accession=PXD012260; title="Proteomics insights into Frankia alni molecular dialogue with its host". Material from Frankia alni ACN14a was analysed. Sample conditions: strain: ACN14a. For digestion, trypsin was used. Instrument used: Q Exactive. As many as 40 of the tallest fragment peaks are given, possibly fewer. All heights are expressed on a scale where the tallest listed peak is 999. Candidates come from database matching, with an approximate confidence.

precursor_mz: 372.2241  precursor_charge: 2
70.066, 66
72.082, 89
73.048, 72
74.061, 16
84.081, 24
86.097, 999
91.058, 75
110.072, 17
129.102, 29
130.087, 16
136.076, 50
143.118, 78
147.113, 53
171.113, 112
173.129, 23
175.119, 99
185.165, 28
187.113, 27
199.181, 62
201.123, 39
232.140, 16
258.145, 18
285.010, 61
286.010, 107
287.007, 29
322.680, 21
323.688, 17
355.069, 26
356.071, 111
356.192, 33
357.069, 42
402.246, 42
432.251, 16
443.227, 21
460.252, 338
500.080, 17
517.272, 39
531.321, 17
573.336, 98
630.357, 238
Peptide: LGISPTR 98%
PTMs: none | Molecular formula: C32H58N10O10 | Precursor mass error: -0.1 ppm | Share of listed intensity explained: 66% | Neutral mass: 742.434 Da
Fragment annotation:
m/z 70.066: P immonium
m/z 74.061: T immonium
m/z 86.097: L/I immonium
m/z 143.118: a2
m/z 171.113: b2
m/z 173.129: int. IS-CO
m/z 175.119: y1
m/z 201.123: int. IS
m/z 258.145: int. GIS
m/z 356.192: y3-NH3
m/z 443.227: y4-NH3
m/z 460.252: y4
m/z 573.336: y5
m/z 630.357: y6